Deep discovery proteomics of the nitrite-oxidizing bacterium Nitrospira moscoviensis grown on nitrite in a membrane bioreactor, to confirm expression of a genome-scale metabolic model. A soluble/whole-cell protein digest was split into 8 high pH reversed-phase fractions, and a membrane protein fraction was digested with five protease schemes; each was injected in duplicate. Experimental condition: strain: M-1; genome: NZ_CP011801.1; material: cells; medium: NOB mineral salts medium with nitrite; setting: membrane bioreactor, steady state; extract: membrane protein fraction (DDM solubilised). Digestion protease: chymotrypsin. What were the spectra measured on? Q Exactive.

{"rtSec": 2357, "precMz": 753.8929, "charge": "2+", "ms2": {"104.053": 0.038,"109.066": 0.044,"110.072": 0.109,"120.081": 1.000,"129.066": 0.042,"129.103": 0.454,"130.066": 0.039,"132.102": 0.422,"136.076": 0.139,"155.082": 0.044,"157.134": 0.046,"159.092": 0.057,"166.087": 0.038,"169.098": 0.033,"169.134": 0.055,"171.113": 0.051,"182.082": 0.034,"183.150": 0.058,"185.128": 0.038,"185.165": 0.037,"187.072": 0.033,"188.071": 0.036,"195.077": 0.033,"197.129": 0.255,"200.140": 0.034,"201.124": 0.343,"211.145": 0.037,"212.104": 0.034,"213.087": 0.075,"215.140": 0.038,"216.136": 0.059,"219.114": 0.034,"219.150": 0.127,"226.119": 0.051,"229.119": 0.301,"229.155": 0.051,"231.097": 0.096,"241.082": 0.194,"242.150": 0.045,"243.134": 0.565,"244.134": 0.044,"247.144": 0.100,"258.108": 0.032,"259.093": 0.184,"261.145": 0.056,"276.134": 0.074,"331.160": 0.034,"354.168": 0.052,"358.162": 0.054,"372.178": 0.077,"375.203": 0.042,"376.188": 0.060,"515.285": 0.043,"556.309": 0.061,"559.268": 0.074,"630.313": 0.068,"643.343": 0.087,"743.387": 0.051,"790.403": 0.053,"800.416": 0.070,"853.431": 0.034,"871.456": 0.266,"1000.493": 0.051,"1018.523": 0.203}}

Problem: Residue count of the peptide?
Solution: 14 residues in total.

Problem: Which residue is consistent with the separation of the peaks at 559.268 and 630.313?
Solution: For a gap of 71.045, the match is alanine (A), with residue mass 71.037.

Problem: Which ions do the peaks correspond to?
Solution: 132.102 y1, 261.145 y2, 229.119 b2, 559.268 b5, 630.313 b6, 743.387 b7, 800.416 b8, 871.456 b9, 1018.523 b10, 243.134 y2-H2O, 372.178 y3-H2O, 201.124 a2, 129.066 internal GA, 157.134 internal AL-CO, 171.113 internal LG, 185.128 internal AL, 187.072 internal DA, 216.136 internal SK, 219.114 internal AF, 219.150 internal FV-CO, 231.097 internal EE-CO, 241.082 internal EE-H2O, 242.150 internal ALG, 247.144 internal FV, 259.093 internal EE, 276.134 internal GAF, 331.160 internal SKD, 358.162 internal VEE, 375.203 internal GAFV, 376.188 internal FVE, 120.081 imm. F

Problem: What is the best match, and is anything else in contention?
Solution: DLSKDALGAFVEEL
Assignment confidence: 0.99